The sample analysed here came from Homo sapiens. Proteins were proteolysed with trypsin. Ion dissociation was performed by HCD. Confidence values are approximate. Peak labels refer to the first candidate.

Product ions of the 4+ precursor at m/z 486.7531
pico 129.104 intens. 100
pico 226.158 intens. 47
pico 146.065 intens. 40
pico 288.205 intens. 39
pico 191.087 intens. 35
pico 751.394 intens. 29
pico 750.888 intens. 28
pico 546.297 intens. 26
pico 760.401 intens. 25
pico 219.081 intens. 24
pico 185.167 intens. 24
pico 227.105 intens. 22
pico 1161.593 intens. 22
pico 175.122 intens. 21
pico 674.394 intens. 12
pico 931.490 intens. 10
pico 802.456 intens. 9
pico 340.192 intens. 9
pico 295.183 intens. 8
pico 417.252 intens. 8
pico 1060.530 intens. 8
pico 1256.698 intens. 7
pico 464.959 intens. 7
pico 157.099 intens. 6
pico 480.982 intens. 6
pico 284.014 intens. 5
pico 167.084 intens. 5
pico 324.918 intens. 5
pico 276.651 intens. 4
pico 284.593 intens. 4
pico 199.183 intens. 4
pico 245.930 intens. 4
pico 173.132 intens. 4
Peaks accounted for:
175.122 → y1 +R
288.205 → y2 +I
417.252 → y3 +E
546.297 → y4 +Q(+0.98)
674.394 → y5 +K
802.456 → y6 +Q
931.490 → y7 +E
1060.530 → y8 +E
1161.593 → y9 +T
750.888 → y12++ +PEL
219.081 → b2 +MS
191.087 → a2
340.192 → int. PEL
751.394 → y12++ M+1
Assignment: MSPKPELTEEQKQ(+0.98)EIR [confident, 99%]
Elemental formula: C82H138N22O30S
Precursor error: +8.4 ppm
Protein: Centrin-2 (CETN2, P41208)
Location: 19-34
Organism: Homo sapiens